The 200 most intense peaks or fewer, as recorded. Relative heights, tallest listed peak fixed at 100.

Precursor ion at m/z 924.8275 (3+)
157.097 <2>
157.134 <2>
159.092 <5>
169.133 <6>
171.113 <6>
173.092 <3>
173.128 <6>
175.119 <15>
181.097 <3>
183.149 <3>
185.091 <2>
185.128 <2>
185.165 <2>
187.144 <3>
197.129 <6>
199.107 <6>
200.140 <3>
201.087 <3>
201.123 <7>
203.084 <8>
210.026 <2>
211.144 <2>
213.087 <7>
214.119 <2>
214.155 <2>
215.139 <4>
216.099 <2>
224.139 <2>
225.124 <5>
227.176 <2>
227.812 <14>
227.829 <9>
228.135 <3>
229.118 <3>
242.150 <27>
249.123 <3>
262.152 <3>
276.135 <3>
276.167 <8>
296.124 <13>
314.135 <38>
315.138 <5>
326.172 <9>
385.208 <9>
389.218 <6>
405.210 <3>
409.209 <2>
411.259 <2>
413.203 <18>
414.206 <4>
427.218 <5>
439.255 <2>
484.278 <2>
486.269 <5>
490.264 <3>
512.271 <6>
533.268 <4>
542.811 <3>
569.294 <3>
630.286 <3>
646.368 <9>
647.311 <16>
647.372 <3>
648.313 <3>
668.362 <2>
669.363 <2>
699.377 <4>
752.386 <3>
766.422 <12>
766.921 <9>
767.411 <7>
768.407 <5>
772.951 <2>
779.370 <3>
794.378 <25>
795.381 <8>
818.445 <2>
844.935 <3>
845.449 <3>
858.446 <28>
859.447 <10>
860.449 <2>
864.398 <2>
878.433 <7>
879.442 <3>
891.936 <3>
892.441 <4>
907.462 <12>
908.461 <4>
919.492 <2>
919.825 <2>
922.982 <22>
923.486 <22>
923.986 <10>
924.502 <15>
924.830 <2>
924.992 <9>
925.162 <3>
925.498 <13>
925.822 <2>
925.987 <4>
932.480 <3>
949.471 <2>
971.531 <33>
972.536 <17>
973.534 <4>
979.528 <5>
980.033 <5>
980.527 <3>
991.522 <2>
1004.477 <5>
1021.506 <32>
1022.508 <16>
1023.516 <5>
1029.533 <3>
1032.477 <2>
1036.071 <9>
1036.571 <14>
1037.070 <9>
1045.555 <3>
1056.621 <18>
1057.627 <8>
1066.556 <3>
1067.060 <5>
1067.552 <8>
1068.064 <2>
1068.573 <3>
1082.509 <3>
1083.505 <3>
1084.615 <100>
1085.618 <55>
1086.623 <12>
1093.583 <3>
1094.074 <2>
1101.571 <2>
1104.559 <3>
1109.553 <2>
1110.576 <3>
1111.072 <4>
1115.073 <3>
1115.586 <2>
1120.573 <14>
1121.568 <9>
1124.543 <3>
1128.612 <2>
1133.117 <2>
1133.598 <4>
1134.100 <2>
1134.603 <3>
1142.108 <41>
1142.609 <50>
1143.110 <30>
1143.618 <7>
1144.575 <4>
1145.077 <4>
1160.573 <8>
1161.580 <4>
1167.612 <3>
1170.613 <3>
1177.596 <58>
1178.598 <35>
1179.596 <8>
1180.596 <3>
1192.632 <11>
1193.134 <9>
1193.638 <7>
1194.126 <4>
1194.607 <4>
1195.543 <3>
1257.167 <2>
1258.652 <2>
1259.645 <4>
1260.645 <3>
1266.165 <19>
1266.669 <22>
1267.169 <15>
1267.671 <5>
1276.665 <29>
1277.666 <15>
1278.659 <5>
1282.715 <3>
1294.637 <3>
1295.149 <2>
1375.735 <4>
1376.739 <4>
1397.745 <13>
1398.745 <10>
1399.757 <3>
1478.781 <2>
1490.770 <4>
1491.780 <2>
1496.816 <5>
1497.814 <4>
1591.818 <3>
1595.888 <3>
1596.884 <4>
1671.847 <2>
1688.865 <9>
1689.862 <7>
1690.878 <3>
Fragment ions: 1084.615 -> b9; 1177.596 -> y10; 1085.618 -> b9 iso1; 314.135 -> internal-TPD; 1178.598 -> y10 iso1; 971.531 -> b8; 1021.506 -> y8; 1276.665 -> y11; 858.446 -> b7; 242.150 -> internal-IQ; 794.378 -> y6; 1056.621 -> a9; 413.203 -> internal-PTDV; 972.536 -> b8 iso1; 1022.508 -> y8 iso1; 647.311 -> y5; 1277.666 -> y11 iso1; 175.119 -> y1; 1120.573 -> y9; 296.124 -> internal-TPD-H2O; 1397.745 -> b12; 907.462 -> y7; 1086.623 -> b9 iso2; 1398.745 -> b12 iso1; 859.447 -> b7 iso1; 1688.865 -> y15; 646.368 -> b5; 326.172 -> internal-PDL; 1121.568 -> y9 iso1; 795.381 -> y6 iso1; 1057.627 -> a9 iso1; 1160.573 -> y10-NH3; 276.167 -> y2; 1179.596 -> y10 iso2; 213.087 -> internal-PD; 1689.862 -> y15 iso1; 201.123 -> internal-DL-CO; 171.113 -> internal-TP-CO; 512.271 -> internal-PTDVV; 389.218 -> internal-IQF; 199.107 -> internal-TP; 486.269 -> b8²⁺; 1004.477 -> y8-NH3; 1278.659 -> y11 iso2; 1023.516 -> y8 iso2; 427.218 -> internal-TPDL; 315.138 -> internal-TPD iso1; 1496.816 -> b13; 1596.884 -> b14 iso1; 1497.814 -> b13 iso1; 533.268 -> y4; 1375.735 -> y12; 699.377 -> b12²⁺; 908.461 -> y7 iso1; 1376.739 -> y12 iso1; 1259.645 -> y11-NH3; 973.534 -> b8 iso2; 1161.580 -> y10-NH3 iso1; 414.206 -> internal-PTDV iso1; 1490.770 -> y13; 1399.757 -> b12 iso2; 569.294 -> internal-PTDVVG; 249.123 -> internal-FT; 228.135 -> internal-NL; 1180.596 -> y10 iso3; 405.210 -> y3; 648.313 -> y5 iso1; 630.286 -> y5-NH3; 200.140 -> internal-NL-CO; 1282.715 -> b11; 1591.818 -> y14; 844.935 -> y15²⁺; 276.135 -> internal-QF; 183.149 -> internal-LP-CO; 925.162 -> prec³⁺ iso1; 542.811 -> b9²⁺; 647.372 -> b5 iso1; 1690.878 -> y15 iso2; 1595.888 -> b14; 229.118 -> internal-DL; 490.264 -> internal-IQFT; 181.097 -> internal-TP-H2O; 1260.645 -> y11-NH3 iso1; 439.255 -> internal-PDLL; 924.830 -> prec³⁺; 1491.780 -> y13 iso1; 185.091 -> internal-PD-CO; 227.176 -> internal-LL; 818.445 -> b15-NH3²⁺; 157.097 -> internal-VG; 214.119 -> internal-VN; 860.449 -> b7 iso2; 214.155 -> internal-IQ-CO; 211.144 -> internal-LP; 1258.652 -> y11-H2O; 1671.847 -> y15-NH3
Proposed peptide: RIQFTPDLLPTDVVGVNLFNQETR
Match confidence: near certain, 99%
Precursor mass error: +0.0 ppm; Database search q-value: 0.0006

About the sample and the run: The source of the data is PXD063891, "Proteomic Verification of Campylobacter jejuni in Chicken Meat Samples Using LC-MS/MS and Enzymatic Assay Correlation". Bacterial colonies isolated from retail chicken meat, screened with a chromogenic hippuricase assay for Campylobacter jejuni, were analysed by shotgun proteomics to verify species identity. Isolates with both positive and negative enzymatic results were included. Recorded for this sample: material: bacterial colonies isolated from retail chicken meat; medium: selective agar, microaerobic, 37 °C; extract: whole-cell lysate, in-gel trypsin digest. Enzyme used for proteolysis: trypsin. MS/MS acquired on Orbitrap Exploris 240.